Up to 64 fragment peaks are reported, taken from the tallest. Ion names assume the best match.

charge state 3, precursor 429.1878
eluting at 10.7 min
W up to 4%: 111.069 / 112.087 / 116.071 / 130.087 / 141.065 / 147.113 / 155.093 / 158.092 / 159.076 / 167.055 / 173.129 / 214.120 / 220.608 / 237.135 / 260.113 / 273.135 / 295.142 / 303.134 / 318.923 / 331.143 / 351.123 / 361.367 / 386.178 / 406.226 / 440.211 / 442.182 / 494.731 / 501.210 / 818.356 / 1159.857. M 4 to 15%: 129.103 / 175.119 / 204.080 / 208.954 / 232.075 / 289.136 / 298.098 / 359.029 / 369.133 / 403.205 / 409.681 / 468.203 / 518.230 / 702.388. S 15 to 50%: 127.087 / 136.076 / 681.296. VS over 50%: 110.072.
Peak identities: 110.072 is H immonium; 112.087 is R-NH3 immonium; 136.076 is Y immonium; 158.092 is y1-NH3; 175.119 is y1; 204.080 is int C(+57.02)A-CO; 232.075 is int C(+57.02)A; 237.135 is int VH; 298.098 is b2; 303.134 is b5++; 331.143 is int C(+57.02)AV; 351.123 is b3-H2O; 369.133 is b3; 386.178 is y3-NH3; 403.205 is y3; 409.681 is y6++; 440.211 is a4; 442.182 is b7++; 468.203 is b4; 494.731 is y8++; 501.210 is y4-NH3; 518.230 is y4; 681.296 is y5; 818.356 is y6
Call: HC(+57.02)AVHYDNNR
Reliability: confident, 99%
Other contenders: none
Modified residues: carbamidomethylation on C2 | Theoretical neutral mass: 1284.5418 Da | Error: -0.2 ppm | Bonds covered: 7 of 9 | Order not fixed by the main ion series: H1-C2

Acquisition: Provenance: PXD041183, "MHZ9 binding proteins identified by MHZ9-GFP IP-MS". The sample material stems from Oryza sativa. Seedlings treated with ethylene, proteins extracted in NP-40 IP buffer, GFP-Trap bead immunoprecipitation, elution in SDS loading buffer; LC-MS/MS on a Q Exactive. Experimental condition: material: etiolated seedlings; treatment: ethylene; dose: 10 μL/L; time: 8 h ethylene, 2-day-old seedlings; extract: GFP-Trap immunoprecipitation. Proteolysis: trypsin. Measurements were performed with Q Exactive as the instrument.